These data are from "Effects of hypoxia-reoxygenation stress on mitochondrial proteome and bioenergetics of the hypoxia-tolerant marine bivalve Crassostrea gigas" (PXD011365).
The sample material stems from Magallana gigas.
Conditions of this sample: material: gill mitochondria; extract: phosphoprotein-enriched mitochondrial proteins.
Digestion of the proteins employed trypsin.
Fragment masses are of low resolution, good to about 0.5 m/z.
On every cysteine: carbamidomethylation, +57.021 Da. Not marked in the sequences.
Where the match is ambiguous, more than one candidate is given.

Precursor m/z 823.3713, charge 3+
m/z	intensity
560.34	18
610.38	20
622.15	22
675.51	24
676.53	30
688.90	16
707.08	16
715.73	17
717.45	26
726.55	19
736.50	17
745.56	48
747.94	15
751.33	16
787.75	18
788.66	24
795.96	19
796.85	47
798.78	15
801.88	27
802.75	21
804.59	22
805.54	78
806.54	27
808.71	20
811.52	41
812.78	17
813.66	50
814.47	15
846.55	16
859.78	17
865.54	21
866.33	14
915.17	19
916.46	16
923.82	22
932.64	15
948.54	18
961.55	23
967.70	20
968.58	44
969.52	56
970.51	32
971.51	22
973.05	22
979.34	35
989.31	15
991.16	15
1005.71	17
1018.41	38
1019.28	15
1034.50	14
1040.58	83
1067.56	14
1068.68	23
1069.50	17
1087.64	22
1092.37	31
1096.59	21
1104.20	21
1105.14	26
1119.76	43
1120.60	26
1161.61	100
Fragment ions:
m/z 717.45: y(6)
m/z 846.55: y(7)
m/z 961.55: y(8)
m/z 1018.41: y(9)
m/z 1119.76: y(10)
m/z 560.34: y(10)^2
m/z 688.90: y(12)^2
m/z 745.56: y(13)^2
m/z 801.88: y(14)^2
m/z 622.15: b(5)
m/z 751.33: b(6)
m/z 979.34: b(8)
m/z 1092.37: b(9)
m/z 675.51: b(11)^2
m/z 991.16: b(17)^2
m/z 1040.58: b(18)^2
m/z 1105.14: b(19)^2
m/z 1019.28: y(9)+i
m/z 1120.60: y(10)+i
Best match: FEDMVEDILQETGDEDNVEIK
Reliability: high, 99%
Modified residues: none
Chemical formula: C104H162N24O43S
Monoisotopic mass: 2467.0948 Da
Bond coverage: 13 of 20
Observed mass: 2467.092 Da